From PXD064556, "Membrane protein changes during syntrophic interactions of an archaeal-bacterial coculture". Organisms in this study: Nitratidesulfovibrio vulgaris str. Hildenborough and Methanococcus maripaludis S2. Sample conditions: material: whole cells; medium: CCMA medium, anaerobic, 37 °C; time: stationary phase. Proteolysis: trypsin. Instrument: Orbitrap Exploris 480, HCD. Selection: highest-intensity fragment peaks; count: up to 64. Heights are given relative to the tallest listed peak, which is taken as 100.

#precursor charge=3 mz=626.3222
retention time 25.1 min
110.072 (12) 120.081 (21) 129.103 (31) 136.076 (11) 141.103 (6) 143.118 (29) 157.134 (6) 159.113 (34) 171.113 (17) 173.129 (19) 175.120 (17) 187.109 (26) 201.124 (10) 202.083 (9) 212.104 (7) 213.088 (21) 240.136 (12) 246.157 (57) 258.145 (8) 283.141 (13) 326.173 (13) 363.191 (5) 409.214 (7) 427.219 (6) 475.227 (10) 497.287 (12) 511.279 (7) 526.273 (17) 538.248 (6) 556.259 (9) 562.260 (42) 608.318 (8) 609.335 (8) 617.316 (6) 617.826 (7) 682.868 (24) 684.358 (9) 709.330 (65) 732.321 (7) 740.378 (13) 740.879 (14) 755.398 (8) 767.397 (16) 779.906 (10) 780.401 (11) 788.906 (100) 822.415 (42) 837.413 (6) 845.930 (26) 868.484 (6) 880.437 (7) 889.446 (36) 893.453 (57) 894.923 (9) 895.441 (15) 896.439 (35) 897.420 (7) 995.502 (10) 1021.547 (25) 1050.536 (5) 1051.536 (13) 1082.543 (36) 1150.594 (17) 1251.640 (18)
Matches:
* VSNPDLTEKALFSNDAR | 0.99
Formula: C80H129N23O29
Calculated monoisotopic mass: 1875.9327 Da
Precursor error: +6.4 ppm
Explained intensity: 68%
Bond coverage: 15 of 16
Protein: Uncharacterized protein (DVU_1986, Q72AK6)
Protein's organism: Nitratidesulfovibrio vulgaris
Measured neutral mass: 1875.945 Da
Residues whose order the peaks leave open: N14-D15
Explained peaks: 175.120: y1, 246.157: y2, 475.227: y4, 562.260: y5, 709.330: y6, 822.415: y7, 893.453: y8, 1021.547: y9, 511.279: y9++, 1150.594: y10, 1251.640: y11, 682.868: y12++, 740.378: y13++, 788.906: y14++, 526.273: y14+++, 845.930: y15++, 889.446: y16++, 187.109: b2, 617.316: y11-H2O++, 779.906: y14-H2O++, 837.413: y15-NH3++, 880.437: y16-H2O++, 283.141: b3-H2O, 159.113: a2, 202.083: SN internal, 212.104: NP internal, 213.088: PD internal, 240.136: EK-H2O internal, 258.145: EK internal, 326.173: PDL internal, 427.219: PDLT internal, 684.358: PDLTEK internal, 120.081: immonium F, 740.879: y13++ 13C, 780.401: y14-H2O++ 13C